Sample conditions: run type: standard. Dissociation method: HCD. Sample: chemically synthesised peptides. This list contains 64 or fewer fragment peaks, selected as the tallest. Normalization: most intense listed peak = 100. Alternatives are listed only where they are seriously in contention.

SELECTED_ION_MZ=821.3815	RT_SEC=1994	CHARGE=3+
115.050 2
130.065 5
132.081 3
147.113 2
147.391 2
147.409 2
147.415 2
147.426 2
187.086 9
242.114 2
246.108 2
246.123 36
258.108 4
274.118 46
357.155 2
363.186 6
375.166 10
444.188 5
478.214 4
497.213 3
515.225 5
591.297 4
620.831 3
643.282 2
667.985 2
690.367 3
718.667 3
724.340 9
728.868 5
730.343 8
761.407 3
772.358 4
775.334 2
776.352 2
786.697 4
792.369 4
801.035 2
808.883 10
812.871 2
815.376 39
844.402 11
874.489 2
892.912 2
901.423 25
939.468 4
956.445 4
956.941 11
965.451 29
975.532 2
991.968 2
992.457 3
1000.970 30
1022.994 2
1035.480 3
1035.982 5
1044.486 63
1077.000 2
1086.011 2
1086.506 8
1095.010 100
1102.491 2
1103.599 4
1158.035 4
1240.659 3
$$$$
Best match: SWTSAQNAC[+57.0215]SEHGATLAVIDSEK
Estimated probability: 99%
Runners-up: none
PTMs: carbamidomethylation on C9; Theoretical neutral mass: 2461.1180 Da; Cleavages seen: 19 of 22; Measured neutral mass: 2461.123 Da; Stretches of unproven order: S10-E11, G13-A14, S21-E22
What each peak is: y1 147.11; a2 246.12; b2 274.12; b3-H2O 357.16; y3 363.19; b3 375.17; b4-H2O 444.19; y4 478.21; b5-H2O 515.23; y5 591.30; y12^2+ 620.83; b6-H2O 643.28; y6 690.37; y14^2+ 728.87; y21^3+ 730.34; y7 761.41; b7 775.33; y22^3+ 792.37; y15^2+ 808.88; precursor-H2O^3+ 815.38; y16^2+ 844.40; y8 874.49; y17-NH3^2+ 892.91; y17^2+ 901.42; y18-H2O^2+ 956.45; y18-NH3^2+ 956.94; y18^2+ 965.45; y9 975.53; y19-H2O^2+ 991.97; y19-NH3^2+ 992.46; y19^2+ 1000.97; y20-H2O^2+ 1035.48; y20-NH3^2+ 1035.98; y20^2+ 1044.49; y21-H2O^2+ 1086.01; y21-NH3^2+ 1086.51; y21^2+ 1095.01; y11 1103.60; y12 1240.66